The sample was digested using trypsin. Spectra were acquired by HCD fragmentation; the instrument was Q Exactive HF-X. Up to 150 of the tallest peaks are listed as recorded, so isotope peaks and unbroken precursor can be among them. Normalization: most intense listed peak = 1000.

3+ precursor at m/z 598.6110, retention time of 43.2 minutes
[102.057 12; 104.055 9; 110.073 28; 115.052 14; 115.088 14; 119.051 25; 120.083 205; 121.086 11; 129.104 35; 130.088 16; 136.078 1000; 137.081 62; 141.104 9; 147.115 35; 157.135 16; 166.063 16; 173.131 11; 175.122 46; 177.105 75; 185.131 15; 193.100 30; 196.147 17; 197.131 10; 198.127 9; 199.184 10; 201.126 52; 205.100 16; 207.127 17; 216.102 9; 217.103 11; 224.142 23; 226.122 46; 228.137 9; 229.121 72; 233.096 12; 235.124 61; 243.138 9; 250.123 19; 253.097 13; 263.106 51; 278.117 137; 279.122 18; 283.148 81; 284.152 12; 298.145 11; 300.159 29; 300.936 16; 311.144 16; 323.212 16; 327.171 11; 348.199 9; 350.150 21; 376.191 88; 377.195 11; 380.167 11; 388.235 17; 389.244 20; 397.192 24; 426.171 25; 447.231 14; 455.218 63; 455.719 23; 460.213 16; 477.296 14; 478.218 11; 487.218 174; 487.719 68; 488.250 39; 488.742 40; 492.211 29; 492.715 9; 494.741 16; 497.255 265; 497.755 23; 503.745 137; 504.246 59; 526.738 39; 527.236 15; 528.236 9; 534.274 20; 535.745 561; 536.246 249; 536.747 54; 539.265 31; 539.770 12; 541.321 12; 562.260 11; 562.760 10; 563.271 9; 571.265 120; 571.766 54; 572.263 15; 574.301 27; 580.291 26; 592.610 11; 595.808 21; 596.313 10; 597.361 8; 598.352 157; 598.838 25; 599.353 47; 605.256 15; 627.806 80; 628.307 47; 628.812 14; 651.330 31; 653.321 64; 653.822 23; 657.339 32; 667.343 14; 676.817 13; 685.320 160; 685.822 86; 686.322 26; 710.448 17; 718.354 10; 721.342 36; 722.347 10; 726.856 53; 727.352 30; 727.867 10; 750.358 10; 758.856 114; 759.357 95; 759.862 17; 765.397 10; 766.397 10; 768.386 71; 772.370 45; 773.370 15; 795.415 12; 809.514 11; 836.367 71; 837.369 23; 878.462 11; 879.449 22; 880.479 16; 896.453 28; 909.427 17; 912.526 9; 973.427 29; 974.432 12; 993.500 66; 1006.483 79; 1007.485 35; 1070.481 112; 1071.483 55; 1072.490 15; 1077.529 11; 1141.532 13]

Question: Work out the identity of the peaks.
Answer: y1 (175.122); y3 (388.235); y5 (574.301); y6 (721.342); y7 (836.367); y8 (973.427); y8^2+ (487.218); y9 (1070.481); y9^2+ (535.745); y10^2+ (571.265); y11^2+ (627.806); y12^2+ (685.320); y13^2+ (758.856); b2 (115.052); b3 (278.117); y6-CH4SO (657.339); y7-CH4SO (772.370); y8-CH4SO (909.427); y8-CH4SO^2+ (455.218); y9-CH4SO (1006.483); y9-CH4SO^2+ (503.745); y9-H2O^2+ (526.738); y10-CH4SO^2+ (539.265); y10-H2O^2+ (562.260); y11-CH4SO^2+ (595.808); y12-CH4SO^2+ (653.321); y13-CH4SO^2+ (726.856); a3 (250.123); precursor-H2O^3+ (592.610); int LA-CO (157.135); int LA (185.131); int DL-CO (201.126); int PH-CO (207.127); int DL (229.121); int PH (235.124); int HD (253.097); int FD (263.106); int YF-CO (283.148); int DLA (300.159); int YF (311.144); int PHD (350.150); int FDL (376.191); int YFD (426.171); int FDLA (447.231); imm(E) (102.057); imm(M) (104.055); imm(H) (110.073); imm(F) (120.083); imm(Y) (136.078); imm(F) isotope (121.086); imm(Y) isotope (137.081); b3 isotope (279.122); int YF-CO isotope (284.152); int FDL isotope (377.195); y8-CH4SO^2+ isotope (455.719); y8^2+ isotope (487.719); y9-CH4SO^2+ isotope (504.246); y9-H2O^2+ isotope (527.236); y9^2+ isotope (536.246); y9^2+ 2nd isotope (536.747); y10-CH4SO^2+ isotope (539.770); y10-H2O^2+ isotope (562.760); y10^2+ isotope (571.766); y10^2+ 2nd isotope (572.263); y11-CH4SO^2+ isotope (596.313); y11^2+ isotope (628.307); y11^2+ 2nd isotope (628.812); y12-CH4SO^2+ isotope (653.822); y12^2+ isotope (685.822); y12^2+ 2nd isotope (686.322); y6 isotope (722.347); y13-CH4SO^2+ isotope (727.352); y13^2+ isotope (759.357); y13^2+ 2nd isotope (759.862); y7-CH4SO isotope (773.370); y7 isotope (837.369); y8 isotope (974.432); y9-CH4SO isotope (1007.485); y9 isotope (1071.483); y9 2nd isotope (1072.490)

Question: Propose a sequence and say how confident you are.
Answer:
#1 GGYFDLAPHDM(ox)GENVR (near certain, 99%)
Apparently also in the isolation window: GFPQTYDLEK, charge 2, m/z 599.30; its peaks: y1 (147.115); b2 (205.100); y3 (389.244); y5 (667.343); y6 (768.386); y7 (896.453); y8 (993.500)